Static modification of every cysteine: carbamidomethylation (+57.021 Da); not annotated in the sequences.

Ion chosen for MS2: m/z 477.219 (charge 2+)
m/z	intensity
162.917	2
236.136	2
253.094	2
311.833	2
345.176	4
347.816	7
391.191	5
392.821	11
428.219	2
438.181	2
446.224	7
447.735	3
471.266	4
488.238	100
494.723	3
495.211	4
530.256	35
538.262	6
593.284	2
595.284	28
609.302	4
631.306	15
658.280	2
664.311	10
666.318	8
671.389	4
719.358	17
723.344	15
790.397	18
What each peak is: 391.191 = y3 +SER; 538.262 = y4 +F; 595.284 = y5 +G; 666.318 = y6 +A; 723.344 = y7 +G
Potential peptides:
#1 ETGAGFSER, near certain, 99%
Chemical formula: C39H60N12O16 | Calculated mass: 952.4250 Da | Explained intensity: 19% | Bond coverage: 5 of 8 | Protein: Isopentenyl-diphosphate delta-isomerase (fni, A0A1N5S2H7) | Residues: 190-198 | Precursor neutral mass: 952.423 Da | Residues the ladder does not order: E1-T2, S7-R9

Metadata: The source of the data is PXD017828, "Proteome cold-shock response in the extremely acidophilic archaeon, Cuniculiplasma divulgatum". Sample from Cuniculiplasma divulgatum. Sample details: strain: S5 (JCM 30642T); material: cells; medium: modified DSMZ medium 88. Digestion was done with trypsin.